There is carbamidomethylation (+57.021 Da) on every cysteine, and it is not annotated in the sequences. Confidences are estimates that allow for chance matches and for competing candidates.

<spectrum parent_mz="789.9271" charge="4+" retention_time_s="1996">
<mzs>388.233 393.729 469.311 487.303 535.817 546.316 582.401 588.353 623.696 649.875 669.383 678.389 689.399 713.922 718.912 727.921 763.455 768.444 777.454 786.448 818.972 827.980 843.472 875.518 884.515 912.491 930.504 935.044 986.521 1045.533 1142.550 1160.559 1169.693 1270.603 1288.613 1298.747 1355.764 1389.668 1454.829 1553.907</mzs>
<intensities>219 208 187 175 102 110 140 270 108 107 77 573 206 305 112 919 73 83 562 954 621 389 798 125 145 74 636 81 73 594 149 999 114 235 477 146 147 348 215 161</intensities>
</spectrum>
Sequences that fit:
* KAVAVLKGTSDVEGVVTLTQDDSGPTTVNVR (confident)
Formula: C134H230N38O49 | Calculated monoisotopic mass: 3155.6674 Da | Bonds covered: 21 of 30 | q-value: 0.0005 | Neutral mass: 3155.679 Da | Stretches of unproven order: K1-A2, V3-V5, K7-D11, N29-R31
Explained peaks: 388.233 -> y(3) | 487.303 -> y(4) | 588.353 -> y(5) | 689.399 -> y(6) | 786.448 -> y(7) | 393.729 -> y(7)^2 | 843.472 -> y(8) | 930.504 -> y(9) | 1045.533 -> y(10) | 1160.559 -> y(11) | 1288.613 -> y(12) | 1389.668 -> y(13) | 986.521 -> y(29)^3 | 469.311 -> b(5) | 582.401 -> b(6) | 535.817 -> b(11)^2 | 1169.693 -> b(12) | 1298.747 -> b(13) | 649.875 -> b(13)^2 | 1355.764 -> b(14) | 678.389 -> b(14)^2 | 1454.829 -> b(15) | 727.921 -> b(15)^2 | 1553.907 -> b(16) | 777.454 -> b(16)^2 | 827.980 -> b(17)^2 | 884.515 -> b(18)^2 | 935.044 -> b(19)^2 | 623.696 -> b(19)^3 | 768.444 -> y(7)-18 | 912.491 -> y(9)-18 | 1142.550 -> y(11)-18 | 1270.603 -> y(12)-18 | 669.383 -> b(14)-18^2 | 718.912 -> b(15)-18^2 | 818.972 -> b(17)-18^2 | 875.518 -> b(18)-18^2

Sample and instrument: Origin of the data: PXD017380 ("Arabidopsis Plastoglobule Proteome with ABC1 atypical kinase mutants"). The sample analysed here came from Arabidopsis thaliana. Proteins were cut into peptides with trypsin. The spectra were recorded on Q Exactive.